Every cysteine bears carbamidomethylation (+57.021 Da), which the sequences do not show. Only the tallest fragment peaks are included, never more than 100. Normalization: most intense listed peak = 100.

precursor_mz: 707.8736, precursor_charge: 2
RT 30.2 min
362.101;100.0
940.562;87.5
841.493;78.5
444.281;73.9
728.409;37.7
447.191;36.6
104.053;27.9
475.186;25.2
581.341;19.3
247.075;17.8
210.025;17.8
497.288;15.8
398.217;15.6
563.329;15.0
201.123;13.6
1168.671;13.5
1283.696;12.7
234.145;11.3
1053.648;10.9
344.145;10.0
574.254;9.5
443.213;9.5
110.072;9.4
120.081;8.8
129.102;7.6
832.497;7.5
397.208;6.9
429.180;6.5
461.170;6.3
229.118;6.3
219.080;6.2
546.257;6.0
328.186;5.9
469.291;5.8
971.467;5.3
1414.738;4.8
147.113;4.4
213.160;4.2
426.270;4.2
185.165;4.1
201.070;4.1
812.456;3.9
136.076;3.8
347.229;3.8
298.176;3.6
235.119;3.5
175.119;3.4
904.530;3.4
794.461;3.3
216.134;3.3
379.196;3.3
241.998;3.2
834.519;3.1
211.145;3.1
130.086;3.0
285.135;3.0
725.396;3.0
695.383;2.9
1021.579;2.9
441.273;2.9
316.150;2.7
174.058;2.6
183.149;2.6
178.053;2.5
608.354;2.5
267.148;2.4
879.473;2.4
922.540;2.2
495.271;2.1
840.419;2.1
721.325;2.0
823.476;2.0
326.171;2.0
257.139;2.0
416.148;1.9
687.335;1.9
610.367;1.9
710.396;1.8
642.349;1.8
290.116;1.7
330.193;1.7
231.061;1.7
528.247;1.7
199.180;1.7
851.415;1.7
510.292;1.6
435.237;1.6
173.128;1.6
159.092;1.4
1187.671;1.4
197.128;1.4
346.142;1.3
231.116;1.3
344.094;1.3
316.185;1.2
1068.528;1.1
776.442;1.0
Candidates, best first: {"MDDIVIFHPLSK": "99%"}
Matched intensity: 85% | Bond coverage: 11 of 11 | Measured neutral mass: 1413.733 Da | Order not shown by the fragments: none
Fragment assignments: 362.101 b3 | 940.562 y8 | 841.493 y7 | 444.281 y4 | 728.409 y6 | 447.191 a4 | 104.053 immonium M | 475.186 b4 | 581.341 y5 | 247.075 b2 | 497.288 internal VIFH | 398.217 internal IFH | 563.329 y5-H2O | 201.123 internal LS | 1168.671 y10 | 1283.696 y11 | 234.145 y2 | 1053.648 y9 | 344.145 internal DDI | 574.254 b5 | 443.213 internal DDIV | 110.072 immonium H | 120.081 immonium F | 129.102 y1-H2O | 229.118 internal DI | 219.080 a2 | 546.257 a5 | 328.186 internal DIV | 971.467 b8 | 1414.738 prec | 147.113 y1 | 213.160 internal IV | 426.270 y4-H2O | 185.165 internal IV-CO | 347.229 y3 | 298.176 internal PLS | 235.119 internal HP | 216.134 y2-H2O | 211.145 internal PL | 130.086 y1-NH3 | 285.135 internal FH | 441.273 internal DIVI | 183.149 internal PL-CO | 495.271 internal IFHP | 823.476 y7-H2O | 257.139 internal FH-CO | 687.335 b6 | 710.396 y6-H2O | 642.349 y11(2+) | 231.061 internal DD | 435.237 internal HPLS | 173.128 internal LS-CO | 344.094 b3-H2O | 1068.528 b9

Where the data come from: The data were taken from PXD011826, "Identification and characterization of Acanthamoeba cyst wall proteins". Species of origin: Acanthamoeba castellanii str. Neff. Proteomic identification of cyst wall proteins of Acanthamoeba castellanii from purified mature cyst walls. Biological replicates were digested in solution or in gel with trypsin or chymotrypsin and analysed by LC-MS/MS to identify lectin families. Conditions of this sample: strain: Neff; material: purified mature cyst walls. The digesting enzyme was trypsin.